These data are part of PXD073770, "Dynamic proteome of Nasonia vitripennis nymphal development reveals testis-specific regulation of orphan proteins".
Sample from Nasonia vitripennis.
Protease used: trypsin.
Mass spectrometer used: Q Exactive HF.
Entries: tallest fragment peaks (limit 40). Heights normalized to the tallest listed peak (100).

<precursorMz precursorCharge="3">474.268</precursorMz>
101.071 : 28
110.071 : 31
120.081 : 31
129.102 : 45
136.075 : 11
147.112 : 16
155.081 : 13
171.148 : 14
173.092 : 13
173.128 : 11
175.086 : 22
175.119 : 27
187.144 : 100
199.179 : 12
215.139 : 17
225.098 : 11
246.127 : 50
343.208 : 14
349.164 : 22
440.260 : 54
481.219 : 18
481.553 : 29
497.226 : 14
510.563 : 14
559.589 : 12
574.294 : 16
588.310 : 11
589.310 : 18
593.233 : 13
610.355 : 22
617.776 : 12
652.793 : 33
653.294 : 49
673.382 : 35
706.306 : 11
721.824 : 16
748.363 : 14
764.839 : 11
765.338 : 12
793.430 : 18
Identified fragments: y1 at 175.119 | y3 at 343.208 | y4 at 440.260 | y7 at 793.430 | b6-H2O at 610.355 | a2 at 173.092 | Q immonium at 101.071
First choice: EASLKVPQQPPAR
Assignment confidence: probable, 90%
Alternatives: -
Chemical formula: C62H105N19O19
Calculated monoisotopic mass: 1419.7834 Da
Intensity explained: 19%
Backbone bonds with an ion: 4 of 12
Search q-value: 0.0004
Precursor neutral mass: 1419.782 Da